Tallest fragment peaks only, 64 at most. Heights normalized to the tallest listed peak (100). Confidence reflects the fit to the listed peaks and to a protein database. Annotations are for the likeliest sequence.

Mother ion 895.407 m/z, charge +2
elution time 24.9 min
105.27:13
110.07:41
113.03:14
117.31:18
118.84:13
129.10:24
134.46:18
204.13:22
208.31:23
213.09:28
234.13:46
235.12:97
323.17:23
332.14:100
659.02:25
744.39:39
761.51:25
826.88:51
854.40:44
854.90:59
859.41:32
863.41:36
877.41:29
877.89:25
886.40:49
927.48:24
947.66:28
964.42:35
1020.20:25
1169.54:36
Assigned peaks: 110.07 [H immonium], 129.10 [y1-H2O], 204.13 [y2], 213.09 [internal-PD], 235.12 [b2], 332.14 [b3-H2O], 744.39 [y7-CH4SO], 826.88 [y15²⁺], 859.41 [y8-CH4SO], 863.41 [parent-CH4SO²⁺], 886.40 [parent-H2O²⁺], 964.42 [b9-H2O], 1169.54 [y10]
Best match: HPDAEAFVDAKM(ox)EEGK [90%]
Mods: oxidation on M12
Chemical formula: C76H116N20O28S
Calculated monoisotopic mass: 1788.7989 Da
Bond coverage: 4 of 15
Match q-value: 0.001
Neutral mass: 1788.799 Da

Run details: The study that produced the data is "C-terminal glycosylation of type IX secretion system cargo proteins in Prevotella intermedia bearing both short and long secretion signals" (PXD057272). In terms of species, the sample is from Prevotella intermedia ATCC 25611 = DSM 20706. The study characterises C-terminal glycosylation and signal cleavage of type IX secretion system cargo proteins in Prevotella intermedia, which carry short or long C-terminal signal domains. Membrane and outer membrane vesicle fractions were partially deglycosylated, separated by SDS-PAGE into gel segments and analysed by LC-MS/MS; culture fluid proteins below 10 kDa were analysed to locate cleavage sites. Recorded for this sample: strain: ATCC 25611; medium: brain-heart infusion and tryptic soy broth with hemin, vitamin K and cysteine; time: 24 h growth. Digestion protease: trypsin. Instrument: Orbitrap Fusion Lumos.